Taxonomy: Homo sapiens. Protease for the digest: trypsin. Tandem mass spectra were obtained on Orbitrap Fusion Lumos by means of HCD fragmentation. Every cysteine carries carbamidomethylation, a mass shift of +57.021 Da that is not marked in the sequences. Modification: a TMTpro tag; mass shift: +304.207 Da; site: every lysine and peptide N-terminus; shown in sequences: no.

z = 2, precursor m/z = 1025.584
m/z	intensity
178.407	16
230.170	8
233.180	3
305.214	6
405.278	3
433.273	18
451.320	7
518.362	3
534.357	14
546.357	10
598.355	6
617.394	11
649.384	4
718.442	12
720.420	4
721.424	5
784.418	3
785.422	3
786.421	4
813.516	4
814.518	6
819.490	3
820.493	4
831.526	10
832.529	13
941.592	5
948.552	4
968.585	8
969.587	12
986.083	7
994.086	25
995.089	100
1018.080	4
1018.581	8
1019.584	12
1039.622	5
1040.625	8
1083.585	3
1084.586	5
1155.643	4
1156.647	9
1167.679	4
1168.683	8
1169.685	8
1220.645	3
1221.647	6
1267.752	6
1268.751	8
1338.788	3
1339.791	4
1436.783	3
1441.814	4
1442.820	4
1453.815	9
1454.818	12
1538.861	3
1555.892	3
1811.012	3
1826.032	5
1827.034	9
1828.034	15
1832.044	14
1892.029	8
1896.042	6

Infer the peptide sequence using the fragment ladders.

Charge 2+ and m/z 1025.584 put the neutral mass of the precursor at 2049.153 Da.

y series from the C-terminal end, starting value H2O + H+ (19.018):
y1 451.320: +432.302 = K(+304.21)
y2 598.355: +147.035 = M(+15.99)
y 784.418: +186.063 = a mass that would fit W, or A + D, or E + G
Last y -> MH+ (whole peptide): 1265.74 = an open gap

b series, N-terminal residue first, counted from a proton (1.007):
b1 433.273: +432.266 = Q with the terminal +304.21
b2 546.357: +113.084 = L/I
b3 617.394: +71.037 = A
b4 718.442: +101.048 = T
b5 831.526: +113.084 = L/I
b6 968.585: +137.059 = H
b7 1039.622: +71.037 = A
b8 1167.679: +128.057 = Q

Across the two ladders, b 1167.679 to the complement of y 784.418: 99.07 = V

Combined: QLATLHAQV<gap 186.063>M(+15.99)K. These steps give only the mass of each gap. L is written for L/I.

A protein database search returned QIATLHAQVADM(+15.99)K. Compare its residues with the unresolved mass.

186.063 Da is AD, whose residues add up to 186.064.
Total: 2049.154 Da calculated, 2049.153 Da from the precursor.

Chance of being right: 99%
Ions assigned: 305.214 -> intact tag, 405.278 -> a1, 433.273 -> b1, 451.320 -> y1, 518.362 -> a2, 534.357 -> y2-CH4SO, 546.357 -> b2, 598.355 -> y2, 617.394 -> b3, 649.384 -> y3-CH4SO, 718.442 -> b4, 720.420 -> y4-CH4SO, 784.418 -> y4, 813.516 -> b5-H2O, 819.490 -> y5-CH4SO, 820.493 -> y5-CH4SO isotope, 831.526 -> b5, 968.585 -> b6, 1018.581 -> y7-CH4SO, 1039.622 -> b7, 1155.643 -> y8-CH4SO, 1167.679 -> b8